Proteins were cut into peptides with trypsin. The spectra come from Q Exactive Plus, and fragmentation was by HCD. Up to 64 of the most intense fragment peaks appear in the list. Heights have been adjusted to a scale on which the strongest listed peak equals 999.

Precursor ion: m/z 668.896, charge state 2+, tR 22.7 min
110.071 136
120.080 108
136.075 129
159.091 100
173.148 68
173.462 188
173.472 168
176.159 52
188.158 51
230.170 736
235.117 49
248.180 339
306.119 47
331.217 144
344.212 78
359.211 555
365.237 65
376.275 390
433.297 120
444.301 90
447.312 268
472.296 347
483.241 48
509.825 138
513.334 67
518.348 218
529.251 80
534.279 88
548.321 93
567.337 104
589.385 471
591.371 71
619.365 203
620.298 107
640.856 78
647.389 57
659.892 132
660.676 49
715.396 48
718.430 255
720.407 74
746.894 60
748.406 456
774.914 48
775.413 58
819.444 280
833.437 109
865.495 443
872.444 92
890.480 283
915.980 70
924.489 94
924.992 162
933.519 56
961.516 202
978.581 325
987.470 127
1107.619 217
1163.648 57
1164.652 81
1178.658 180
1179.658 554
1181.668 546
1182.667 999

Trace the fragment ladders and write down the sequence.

The precursor's neutral mass is 1335.777 Da, given m/z 668.896 and charge 2+.

y ladder (C-terminus first), start = water + proton (19.018):
y1 376.275: +357.257 = K(+229.16)
y2 447.312: +71.037 = A
y3 518.348: +71.036 = A
y4 589.385: +71.037 = A
y5 718.430: +129.045 = E
y6 865.495: +147.065 = F
y7 978.581: +113.086 = L/I
Interval from the last y ion to the full peptide (MH+): 358.20 = E with the terminal +229.16

b ladder, read from the N-terminal end, beginning with a proton (1.007):
b1 359.211: +358.204 = E with the terminal +229.16
b2 472.296: +113.085 = L/I
b3 619.365: +147.069 = F
b4 748.406: +129.041 = E
b5 819.444: +71.038 = A
b6 890.480: +71.036 = A
b7 961.516: +71.036 = A
Taking water and the last b ion from MH+ leaves 357.26 = K(+229.16)

Matched peptide: [+229.1629]-ELFEAAAK[+229.1629]. Calculated mass: 1335.780 Da. The masses do not tell L from I, so that choice is not read from the ladders.

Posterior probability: 0.99
Ion assignments: y1 = 376.275, y2 = 447.312, y3 = 518.348, y4 = 589.385, y5 = 718.430, y6 = 865.495, y7 = 978.581, b1 = 359.211, b2 = 472.296, b3 = 619.365, b4 = 748.406, b5 = 819.444, b6 = 890.480, b7 = 961.516, a1 = 331.217, a2 = 444.301, a3 = 591.371, a4 = 720.407, a7 = 933.519, prec-H2O(2+) = 659.892, Imm-F = 120.080, cleaved tag = 230.170